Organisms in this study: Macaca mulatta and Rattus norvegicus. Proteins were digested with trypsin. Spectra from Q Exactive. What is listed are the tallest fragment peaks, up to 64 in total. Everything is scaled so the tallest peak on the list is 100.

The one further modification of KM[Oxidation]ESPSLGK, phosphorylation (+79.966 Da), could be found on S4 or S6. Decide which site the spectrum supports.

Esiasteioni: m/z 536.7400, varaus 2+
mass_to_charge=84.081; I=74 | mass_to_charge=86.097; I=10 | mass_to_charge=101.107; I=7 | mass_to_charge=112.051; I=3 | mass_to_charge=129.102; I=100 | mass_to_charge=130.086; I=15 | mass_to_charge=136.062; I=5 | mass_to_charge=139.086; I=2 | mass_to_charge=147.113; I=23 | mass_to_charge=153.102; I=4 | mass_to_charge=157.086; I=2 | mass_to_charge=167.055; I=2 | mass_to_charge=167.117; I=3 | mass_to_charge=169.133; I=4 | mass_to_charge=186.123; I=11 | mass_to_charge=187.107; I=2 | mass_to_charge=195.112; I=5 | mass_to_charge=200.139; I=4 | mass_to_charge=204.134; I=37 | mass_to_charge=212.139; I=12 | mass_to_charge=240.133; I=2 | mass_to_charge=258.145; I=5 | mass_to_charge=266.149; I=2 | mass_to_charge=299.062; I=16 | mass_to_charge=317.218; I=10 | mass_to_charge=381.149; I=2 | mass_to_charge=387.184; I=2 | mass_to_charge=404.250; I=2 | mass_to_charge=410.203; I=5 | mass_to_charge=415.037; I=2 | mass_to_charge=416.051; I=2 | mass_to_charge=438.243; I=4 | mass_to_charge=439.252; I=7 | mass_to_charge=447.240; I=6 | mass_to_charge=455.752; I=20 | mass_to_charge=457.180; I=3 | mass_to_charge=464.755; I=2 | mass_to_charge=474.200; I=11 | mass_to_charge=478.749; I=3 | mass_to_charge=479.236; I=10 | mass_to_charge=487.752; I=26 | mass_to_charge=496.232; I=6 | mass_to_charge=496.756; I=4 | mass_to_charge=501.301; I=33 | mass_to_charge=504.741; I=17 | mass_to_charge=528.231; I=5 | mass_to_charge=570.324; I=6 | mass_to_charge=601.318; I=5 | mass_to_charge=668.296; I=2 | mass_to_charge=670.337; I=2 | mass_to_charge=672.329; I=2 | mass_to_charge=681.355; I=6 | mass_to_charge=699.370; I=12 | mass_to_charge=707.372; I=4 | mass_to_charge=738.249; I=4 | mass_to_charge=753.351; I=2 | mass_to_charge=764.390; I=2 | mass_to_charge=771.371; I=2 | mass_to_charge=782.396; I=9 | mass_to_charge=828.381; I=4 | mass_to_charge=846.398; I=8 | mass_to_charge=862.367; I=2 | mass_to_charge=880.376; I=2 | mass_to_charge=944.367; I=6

site: S4 | peptide: KM[Oxidation]ES[Phospho]PSLGK. Looking at y4 at 404.250 and y5 at 501.301, the match is with S4, not with S6.

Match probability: 0.98
Fragment assignments: 147.11 y1; 204.13 y2; 317.22 y3; 404.25 y4; 501.30 y5; 668.30 y6; 944.37 y8; 129.10 y1-H2O; 130.09 y1-NH3; 186.12 y2-H2O; 187.11 y2-NH3; 570.32 y6-H3PO4; 699.37 y7-H3PO4; 846.40 y8-H3PO4; 880.38 y8-CH4SO; 212.14 b2-CH4SO; 474.20 b4-H3PO4; 738.25 b6-H2O; 771.37 b7-H3PO4; 828.38 b8-H3PO4; 862.37 b8-CH4SO; 101.11 a1; 487.75 precursor-H3PO4^2+; 504.74 precursor-CH4SO^2+; 528.23 precursor-NH3^2+; 240.13 int SLG-H2O; 258.15 int SLG; 84.08 imm. K-NH3; 86.10 imm. L/I